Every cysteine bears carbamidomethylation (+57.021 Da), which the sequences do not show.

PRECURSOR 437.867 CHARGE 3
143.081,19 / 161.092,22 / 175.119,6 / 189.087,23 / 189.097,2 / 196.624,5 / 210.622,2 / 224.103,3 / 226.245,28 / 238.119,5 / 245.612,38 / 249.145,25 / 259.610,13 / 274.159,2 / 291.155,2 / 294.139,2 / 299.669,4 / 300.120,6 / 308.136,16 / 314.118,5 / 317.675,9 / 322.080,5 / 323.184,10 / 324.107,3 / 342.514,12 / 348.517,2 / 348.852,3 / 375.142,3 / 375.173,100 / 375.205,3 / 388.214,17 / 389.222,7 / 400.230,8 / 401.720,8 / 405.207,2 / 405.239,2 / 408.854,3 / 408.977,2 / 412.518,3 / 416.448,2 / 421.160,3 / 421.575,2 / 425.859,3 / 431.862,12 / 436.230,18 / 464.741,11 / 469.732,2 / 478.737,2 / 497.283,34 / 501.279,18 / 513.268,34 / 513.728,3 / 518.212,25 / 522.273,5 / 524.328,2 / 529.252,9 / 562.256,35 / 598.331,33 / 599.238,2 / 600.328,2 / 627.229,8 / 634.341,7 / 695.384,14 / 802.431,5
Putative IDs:
- STPGS[Phospho]PAHPPGAR	0.99
Mods: phosphorylation on S5; Monoisotopic mass: 1310.5769 Da; Cleavages seen: 8 of 12; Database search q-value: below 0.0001; Residues the ladder does not order: G4-S5, P6-A7, P10-A12
Fragment assignments:
143.081,19 ? / 161.092,22 a2 / 175.119,6 y1 / 189.087,23 b2 / 189.097,2 ? / 196.624,5 ? / 210.622,2 ? / 224.103,3 ? / 226.245,28 ? / 238.119,5 ? / 245.612,38 ? / 249.145,25 y5^2 / 259.610,13 ? / 274.159,2 ? / 291.155,2 ? / 294.139,2 ? / 299.669,4 ? / 300.120,6 ? / 308.136,16 ? / 314.118,5 ? / 317.675,9 y6^2 / 322.080,5 internal-PGS[Phospho] / 323.184,10 ? / 324.107,3 ? / 342.514,12 ? / 348.517,2 ? / 348.852,3 ? / 375.142,3 ? / 375.173,100 y11^3 / 375.205,3 ? / 388.214,17 ? / 389.222,7 ? / 400.230,8 y4 / 401.720,8 y8^2 / 405.207,2 p-98^3 / 405.239,2 ? / 408.854,3 y12^3 / 408.977,2 ? / 412.518,3 ? / 416.448,2 ? / 421.160,3 ? / 421.575,2 ? / 425.859,3 ? / 431.862,12 p-18^3 / 436.230,18 y9-98^2 / 464.741,11 y10-98^2 / 469.732,2 ? / 478.737,2 ? / 497.283,34 y5 / 501.279,18 ? / 513.268,34 y11-98^2 / 513.728,3 y10^2 / 518.212,25 ? / 522.273,5 ? / 524.328,2 ? / 529.252,9 ? / 562.256,35 y11^2 / 598.331,33 ? / 599.238,2 ? / 600.328,2 ? / 627.229,8 internal-PGS[Phospho]PAH / 634.341,7 y6 / 695.384,14 ? / 802.431,5 y8

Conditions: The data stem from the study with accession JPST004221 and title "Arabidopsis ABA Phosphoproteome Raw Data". The material is from Arabidopsis thaliana. Conditions of this sample: strain: Col-0; genotype: wild type; material: shoot; treatment: abscisic acid (ABA); dose: 50 µM; time: 90 min; extract: phosphopeptide enrichment (HAMMOC). Enzyme used for proteolysis: trypsin. The instrument in this experiment was Q Exactive; ions were fragmented by HCD.